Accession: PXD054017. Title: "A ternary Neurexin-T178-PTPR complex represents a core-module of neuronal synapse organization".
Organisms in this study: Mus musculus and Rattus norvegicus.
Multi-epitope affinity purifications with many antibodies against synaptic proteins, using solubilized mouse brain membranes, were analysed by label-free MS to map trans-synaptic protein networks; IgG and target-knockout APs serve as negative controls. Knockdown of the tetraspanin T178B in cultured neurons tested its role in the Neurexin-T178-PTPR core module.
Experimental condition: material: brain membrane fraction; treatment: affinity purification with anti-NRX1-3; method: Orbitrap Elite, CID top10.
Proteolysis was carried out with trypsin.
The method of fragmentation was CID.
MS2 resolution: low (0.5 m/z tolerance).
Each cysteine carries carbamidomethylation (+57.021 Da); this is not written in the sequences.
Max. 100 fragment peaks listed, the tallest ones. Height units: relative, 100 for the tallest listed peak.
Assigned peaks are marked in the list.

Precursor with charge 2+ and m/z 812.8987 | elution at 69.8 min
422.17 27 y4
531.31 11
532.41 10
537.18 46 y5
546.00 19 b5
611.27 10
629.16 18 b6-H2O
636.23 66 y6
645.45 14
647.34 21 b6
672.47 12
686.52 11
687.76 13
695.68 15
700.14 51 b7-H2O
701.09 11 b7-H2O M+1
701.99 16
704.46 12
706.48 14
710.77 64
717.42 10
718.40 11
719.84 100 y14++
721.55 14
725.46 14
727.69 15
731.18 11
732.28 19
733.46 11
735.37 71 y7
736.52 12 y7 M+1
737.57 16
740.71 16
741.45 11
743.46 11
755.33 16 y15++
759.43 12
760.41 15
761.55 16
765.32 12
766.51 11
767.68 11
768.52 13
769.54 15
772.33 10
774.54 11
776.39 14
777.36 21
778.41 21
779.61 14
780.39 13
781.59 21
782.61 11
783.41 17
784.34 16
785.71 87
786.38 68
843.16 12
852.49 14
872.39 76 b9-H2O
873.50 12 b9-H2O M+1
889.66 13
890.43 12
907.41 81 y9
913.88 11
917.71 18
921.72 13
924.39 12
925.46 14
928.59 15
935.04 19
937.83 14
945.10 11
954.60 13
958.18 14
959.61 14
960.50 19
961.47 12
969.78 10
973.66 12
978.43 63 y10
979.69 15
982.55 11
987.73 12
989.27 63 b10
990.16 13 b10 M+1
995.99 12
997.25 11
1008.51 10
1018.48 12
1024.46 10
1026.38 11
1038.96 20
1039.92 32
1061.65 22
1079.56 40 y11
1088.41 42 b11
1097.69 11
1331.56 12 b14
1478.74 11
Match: (+27.99)-SAPDFTATAVVDGAFK (0.55); alternatively S(+27.99)APDFTATAVVDGAFK (0.35)
Species: Mus musculus